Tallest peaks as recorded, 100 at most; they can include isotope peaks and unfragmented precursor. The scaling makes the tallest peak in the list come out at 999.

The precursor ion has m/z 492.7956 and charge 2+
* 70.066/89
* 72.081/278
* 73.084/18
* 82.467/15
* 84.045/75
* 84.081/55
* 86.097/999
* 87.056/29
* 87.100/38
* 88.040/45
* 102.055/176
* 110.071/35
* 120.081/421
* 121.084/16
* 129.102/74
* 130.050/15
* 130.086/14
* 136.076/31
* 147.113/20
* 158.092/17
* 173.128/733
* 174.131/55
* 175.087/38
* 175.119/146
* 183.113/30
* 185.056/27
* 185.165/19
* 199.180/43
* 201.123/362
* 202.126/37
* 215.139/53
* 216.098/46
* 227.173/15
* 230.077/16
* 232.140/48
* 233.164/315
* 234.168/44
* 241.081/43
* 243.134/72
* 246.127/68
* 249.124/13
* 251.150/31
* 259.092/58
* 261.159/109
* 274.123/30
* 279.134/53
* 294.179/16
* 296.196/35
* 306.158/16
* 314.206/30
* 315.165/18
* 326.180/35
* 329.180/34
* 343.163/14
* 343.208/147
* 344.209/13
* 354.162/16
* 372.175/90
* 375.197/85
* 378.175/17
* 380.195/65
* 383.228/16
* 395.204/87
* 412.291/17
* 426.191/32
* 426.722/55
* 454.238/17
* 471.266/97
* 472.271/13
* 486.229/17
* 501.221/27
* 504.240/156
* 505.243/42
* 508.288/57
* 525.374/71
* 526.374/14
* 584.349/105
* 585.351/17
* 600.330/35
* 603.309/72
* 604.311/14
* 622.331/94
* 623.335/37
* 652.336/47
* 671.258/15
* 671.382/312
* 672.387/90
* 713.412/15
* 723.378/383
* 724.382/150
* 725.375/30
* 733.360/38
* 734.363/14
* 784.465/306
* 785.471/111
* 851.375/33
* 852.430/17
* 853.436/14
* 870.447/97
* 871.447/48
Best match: SILSLQPAR, 99%
PTMs: none
Elemental formula: C43H77N13O13
Theoretical neutral mass: 983.5764 Da
Precursor mass error: +0.3 ppm
Intensity explained: 48%
Bonds covered: 6 of 8
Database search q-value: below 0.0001
Residues the ladder does not order: S1-I2, P7-A8
Annotated peaks:
- Imm-P, 70.066
- Imm-Q-NH3, 84.045
- Imm-L/I, 86.097
- Imm-L/I isotope, 87.100
- y1-NH3, 158.092
- a2, 173.128
- a2 isotope, 174.131
- y1, 175.119
- b2-H2O, 183.113
- internal-IL-CO, 199.180
- b2, 201.123
- b2 isotope, 202.126
- internal-IL, 227.173
- b3-H2O, 296.196
- b3, 314.206
- y3-NH3, 326.180
- internal-SLQ, 329.180
- y3, 343.208
- y3 isotope, 344.209
- b4-H2O, 383.228
- y4-NH3, 454.238
- y4, 471.266
- y4 isotope, 472.271
- y5, 584.349
- y5 isotope, 585.351
- y6, 671.382
- y6 isotope, 672.387
- y7, 784.465
- y7 isotope, 785.471

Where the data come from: Organism(s): Nasonia vitripennis. Proteins were digested with trypsin. Recorded on Q Exactive HF.